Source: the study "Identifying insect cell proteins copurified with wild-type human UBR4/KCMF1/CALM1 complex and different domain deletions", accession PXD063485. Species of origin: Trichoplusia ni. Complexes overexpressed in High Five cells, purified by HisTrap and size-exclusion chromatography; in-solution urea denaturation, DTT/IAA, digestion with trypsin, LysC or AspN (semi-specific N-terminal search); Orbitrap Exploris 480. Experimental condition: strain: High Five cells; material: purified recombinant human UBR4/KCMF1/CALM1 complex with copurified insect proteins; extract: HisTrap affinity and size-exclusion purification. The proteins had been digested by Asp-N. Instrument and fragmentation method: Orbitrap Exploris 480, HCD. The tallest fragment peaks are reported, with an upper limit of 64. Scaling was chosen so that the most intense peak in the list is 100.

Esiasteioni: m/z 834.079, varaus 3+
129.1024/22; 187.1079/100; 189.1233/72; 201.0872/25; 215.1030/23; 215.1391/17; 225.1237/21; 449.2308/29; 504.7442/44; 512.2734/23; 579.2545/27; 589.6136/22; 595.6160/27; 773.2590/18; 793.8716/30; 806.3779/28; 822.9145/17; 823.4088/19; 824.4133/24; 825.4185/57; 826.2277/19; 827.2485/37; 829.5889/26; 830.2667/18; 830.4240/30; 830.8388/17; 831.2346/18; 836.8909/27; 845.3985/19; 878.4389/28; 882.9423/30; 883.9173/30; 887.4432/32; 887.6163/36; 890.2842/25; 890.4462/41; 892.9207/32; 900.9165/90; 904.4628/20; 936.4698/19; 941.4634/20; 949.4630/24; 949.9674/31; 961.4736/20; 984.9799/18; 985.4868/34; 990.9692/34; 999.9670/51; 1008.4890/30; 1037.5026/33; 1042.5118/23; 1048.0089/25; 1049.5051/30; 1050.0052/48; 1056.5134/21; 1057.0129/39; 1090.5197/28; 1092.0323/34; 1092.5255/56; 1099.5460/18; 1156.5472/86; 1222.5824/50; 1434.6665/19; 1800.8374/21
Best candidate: DVPTQRGAPDGQPDTHQPTIAEIG
Estimated confidence: 0.90
PTMs: none | Calculated mass: 2499.1990 Da | Explained intensity: 45% | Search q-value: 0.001
Ion assignments: a(2) (187.1079), y(2) (189.1233), b(2) (215.1030), internal PTIAE (512.2734), internal PDTHQ (579.2545), b(8) (825.4185), b(16)++ (836.8909), b(17)++ (900.9165), b(9)-H2O (904.4628), b(19)-H2O++ (990.9692), b(19)++ (999.9670), b(10) (1037.5026), b(20)-NH3++ (1048.0089), b(20)++ (1056.5134), b(20)++ 13C (1057.0129), b(21)++ (1092.0323), b(21)++ 13C (1092.5255), b(22)++ (1156.5472), b(12) (1222.5824), b(14) (1434.6665), b(17) (1800.8374)